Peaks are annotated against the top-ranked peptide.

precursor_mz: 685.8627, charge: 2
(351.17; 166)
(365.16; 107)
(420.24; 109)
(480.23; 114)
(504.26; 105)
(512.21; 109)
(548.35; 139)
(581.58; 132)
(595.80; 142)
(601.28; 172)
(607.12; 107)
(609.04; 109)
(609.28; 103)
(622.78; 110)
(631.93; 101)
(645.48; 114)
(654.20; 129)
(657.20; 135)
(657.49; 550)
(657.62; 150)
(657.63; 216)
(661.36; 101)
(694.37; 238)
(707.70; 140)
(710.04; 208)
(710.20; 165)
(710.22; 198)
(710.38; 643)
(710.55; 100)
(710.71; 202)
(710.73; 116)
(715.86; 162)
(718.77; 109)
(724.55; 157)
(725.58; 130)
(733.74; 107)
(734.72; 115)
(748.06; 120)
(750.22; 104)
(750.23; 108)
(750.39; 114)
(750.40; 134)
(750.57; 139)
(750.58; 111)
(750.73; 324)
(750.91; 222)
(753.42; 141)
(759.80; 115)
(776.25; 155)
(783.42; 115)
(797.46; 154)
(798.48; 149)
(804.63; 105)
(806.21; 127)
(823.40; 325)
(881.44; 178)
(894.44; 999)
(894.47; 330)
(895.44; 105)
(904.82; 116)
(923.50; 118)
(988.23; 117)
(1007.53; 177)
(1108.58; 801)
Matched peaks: y8+ 894.44 | y10+ 1108.58 | y7+ 823.40 | y6+ 694.37 | y9+ 1007.53 | y3+ 351.17 | b5+ 548.35 | y4+ 480.23 | y9++ 504.26
Hits:
  YVTLAETIEGFK [confident]
Elemental formula: C64H99N13O20; Theoretical neutral mass: 1369.7129 Da; Error: -1.5 ppm; Intensity explained: 26%; Bond coverage: 7 of 11

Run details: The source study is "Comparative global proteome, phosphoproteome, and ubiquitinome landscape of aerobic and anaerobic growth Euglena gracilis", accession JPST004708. The sample under study is from Euglena gracilis. Guanidine lysis, reduction/alkylation, methanol/chloroform precipitation, Trypsin/Lys-C digestion; K-epsilon-GG peptide immunoaffinity enrichment; nanoElute 2 LC with timsTOF HT, 60 min DDA, FragPipe search. Sample conditions: strain: NIES-48; material: cells; treatment: aerobic; medium: nitrogen-free modified Cramer-Myers medium pH 3.5; extract: K-epsilon-GG ubiquitin remnant peptide enrichment; method: timsTOF HT, 60 min gradient, DDA. For digestion, trypsin was used. Fragment masses are of low resolution, good to about 0.5 m/z.